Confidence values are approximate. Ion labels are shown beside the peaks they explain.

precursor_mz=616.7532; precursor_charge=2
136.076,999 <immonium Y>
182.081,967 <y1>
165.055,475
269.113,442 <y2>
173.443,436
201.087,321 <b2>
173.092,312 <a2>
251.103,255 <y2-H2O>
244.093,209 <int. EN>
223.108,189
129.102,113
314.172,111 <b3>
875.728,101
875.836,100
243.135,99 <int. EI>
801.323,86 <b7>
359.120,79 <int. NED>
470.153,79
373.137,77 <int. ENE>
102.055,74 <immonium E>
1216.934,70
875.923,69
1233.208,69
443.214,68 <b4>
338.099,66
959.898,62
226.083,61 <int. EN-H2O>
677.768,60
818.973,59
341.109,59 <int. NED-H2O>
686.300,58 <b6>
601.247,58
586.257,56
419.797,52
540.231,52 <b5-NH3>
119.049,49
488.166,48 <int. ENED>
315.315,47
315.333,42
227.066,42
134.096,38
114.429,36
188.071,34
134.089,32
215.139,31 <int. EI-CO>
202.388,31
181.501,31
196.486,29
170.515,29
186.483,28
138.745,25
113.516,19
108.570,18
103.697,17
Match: AEIENEDYSY [0.99]
Chemical formula: C53H73N11O23; Calculated mass: 1231.4881 Da; Precursor mass error: +3.1 ppm; Bond coverage: 7 of 9; From protein: Ribonuclease SLFN12 (SLFN12, Q8IYM2); Precursor neutral mass: 1231.492 Da; Order not shown by the fragments: A1-E2, N5-E6

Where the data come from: Species of origin: Homo sapiens. Prep note: protease digestion skipped. Data were collected on Orbitrap Fusion.